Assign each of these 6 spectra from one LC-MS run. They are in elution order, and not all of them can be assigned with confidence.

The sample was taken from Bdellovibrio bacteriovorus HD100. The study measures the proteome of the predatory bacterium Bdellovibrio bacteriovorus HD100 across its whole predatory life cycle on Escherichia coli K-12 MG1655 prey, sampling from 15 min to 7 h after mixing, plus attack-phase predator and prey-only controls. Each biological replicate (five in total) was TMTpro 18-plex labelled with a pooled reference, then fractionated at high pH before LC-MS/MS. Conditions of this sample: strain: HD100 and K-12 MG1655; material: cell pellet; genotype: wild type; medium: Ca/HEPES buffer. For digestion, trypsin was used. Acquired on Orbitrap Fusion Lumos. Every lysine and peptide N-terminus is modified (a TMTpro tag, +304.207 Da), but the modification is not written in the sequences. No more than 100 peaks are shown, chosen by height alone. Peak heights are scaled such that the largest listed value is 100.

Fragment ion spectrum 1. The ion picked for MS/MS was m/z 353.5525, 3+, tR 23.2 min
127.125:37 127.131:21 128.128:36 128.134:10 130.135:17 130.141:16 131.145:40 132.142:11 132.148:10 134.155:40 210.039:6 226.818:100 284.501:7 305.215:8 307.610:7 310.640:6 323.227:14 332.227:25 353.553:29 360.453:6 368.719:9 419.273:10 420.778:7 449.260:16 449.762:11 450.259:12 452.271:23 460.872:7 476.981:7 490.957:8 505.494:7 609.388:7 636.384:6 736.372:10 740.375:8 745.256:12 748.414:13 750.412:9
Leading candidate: no confident match

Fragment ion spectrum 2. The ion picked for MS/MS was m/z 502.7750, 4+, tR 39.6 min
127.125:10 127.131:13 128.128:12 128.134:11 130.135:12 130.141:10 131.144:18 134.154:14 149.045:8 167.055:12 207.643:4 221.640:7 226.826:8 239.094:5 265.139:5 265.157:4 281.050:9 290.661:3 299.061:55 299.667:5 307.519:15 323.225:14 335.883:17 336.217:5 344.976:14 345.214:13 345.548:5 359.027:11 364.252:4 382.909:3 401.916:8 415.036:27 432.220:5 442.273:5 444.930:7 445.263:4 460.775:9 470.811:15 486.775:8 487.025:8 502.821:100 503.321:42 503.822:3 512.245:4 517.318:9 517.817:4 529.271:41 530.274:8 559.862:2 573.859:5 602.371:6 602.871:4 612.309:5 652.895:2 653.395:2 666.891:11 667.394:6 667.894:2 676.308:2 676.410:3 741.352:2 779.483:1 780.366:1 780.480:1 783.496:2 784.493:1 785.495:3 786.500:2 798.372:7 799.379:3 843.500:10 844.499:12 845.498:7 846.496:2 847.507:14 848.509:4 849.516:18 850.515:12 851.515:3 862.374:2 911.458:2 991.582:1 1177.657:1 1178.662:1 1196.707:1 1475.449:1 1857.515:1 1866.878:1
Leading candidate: unidentified

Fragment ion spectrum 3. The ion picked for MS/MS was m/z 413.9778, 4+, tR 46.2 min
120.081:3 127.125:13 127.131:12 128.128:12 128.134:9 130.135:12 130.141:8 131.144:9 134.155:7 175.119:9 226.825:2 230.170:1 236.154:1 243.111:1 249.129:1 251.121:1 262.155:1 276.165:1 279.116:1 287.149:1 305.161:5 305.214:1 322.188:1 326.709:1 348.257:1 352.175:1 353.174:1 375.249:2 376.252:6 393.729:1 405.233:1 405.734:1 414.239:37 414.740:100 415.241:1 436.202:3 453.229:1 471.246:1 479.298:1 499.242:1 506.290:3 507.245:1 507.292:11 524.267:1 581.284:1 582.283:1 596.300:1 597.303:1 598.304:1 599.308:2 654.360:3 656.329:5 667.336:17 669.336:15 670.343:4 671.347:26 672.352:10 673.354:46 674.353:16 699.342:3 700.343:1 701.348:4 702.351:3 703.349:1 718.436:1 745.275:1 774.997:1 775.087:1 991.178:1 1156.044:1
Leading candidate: no peptide assigned

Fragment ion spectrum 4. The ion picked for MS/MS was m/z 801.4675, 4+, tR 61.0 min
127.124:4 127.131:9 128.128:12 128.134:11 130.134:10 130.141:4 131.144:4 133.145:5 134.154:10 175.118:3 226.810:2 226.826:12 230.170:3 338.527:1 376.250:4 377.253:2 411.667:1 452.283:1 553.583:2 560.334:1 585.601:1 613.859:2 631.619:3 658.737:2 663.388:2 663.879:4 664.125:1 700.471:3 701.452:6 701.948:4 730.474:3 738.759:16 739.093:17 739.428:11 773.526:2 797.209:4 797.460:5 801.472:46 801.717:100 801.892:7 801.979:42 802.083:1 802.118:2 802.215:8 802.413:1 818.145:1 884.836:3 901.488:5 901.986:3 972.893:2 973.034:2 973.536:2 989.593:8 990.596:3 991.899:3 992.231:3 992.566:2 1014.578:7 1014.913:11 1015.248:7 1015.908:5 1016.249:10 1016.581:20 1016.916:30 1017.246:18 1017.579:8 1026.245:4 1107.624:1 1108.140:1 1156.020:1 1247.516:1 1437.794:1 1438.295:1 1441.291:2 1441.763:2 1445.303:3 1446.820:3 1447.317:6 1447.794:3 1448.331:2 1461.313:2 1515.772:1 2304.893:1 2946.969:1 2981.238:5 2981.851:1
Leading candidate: no confident match

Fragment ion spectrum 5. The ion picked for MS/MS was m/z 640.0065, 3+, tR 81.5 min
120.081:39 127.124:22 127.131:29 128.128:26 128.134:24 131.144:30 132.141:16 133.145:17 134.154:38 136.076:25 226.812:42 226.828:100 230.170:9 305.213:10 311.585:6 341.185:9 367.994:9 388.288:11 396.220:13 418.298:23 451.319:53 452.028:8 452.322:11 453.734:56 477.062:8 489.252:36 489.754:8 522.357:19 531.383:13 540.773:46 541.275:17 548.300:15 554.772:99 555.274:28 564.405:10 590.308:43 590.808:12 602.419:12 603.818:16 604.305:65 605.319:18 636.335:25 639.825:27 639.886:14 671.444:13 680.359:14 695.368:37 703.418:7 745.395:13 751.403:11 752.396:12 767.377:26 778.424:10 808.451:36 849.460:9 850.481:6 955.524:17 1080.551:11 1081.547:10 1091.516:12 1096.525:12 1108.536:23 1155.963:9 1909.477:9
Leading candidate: unknown

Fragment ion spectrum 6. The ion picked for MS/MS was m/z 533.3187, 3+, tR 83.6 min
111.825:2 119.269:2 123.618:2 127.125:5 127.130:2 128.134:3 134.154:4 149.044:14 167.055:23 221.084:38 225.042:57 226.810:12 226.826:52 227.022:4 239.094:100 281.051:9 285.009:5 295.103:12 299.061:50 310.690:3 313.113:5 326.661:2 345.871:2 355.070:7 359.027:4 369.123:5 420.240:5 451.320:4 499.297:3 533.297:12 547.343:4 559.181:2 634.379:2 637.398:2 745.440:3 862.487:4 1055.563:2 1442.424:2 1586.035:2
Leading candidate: LESLDVWK
Match probability: 0.75
Peak labels:
y1	451.320
y2	637.398
b2	547.343
b3	634.379
b5	862.487
y2-NH3++	310.690
reporter ion	127.125
reporter ion	127.130
reporter ion	128.134
reporter ion	134.154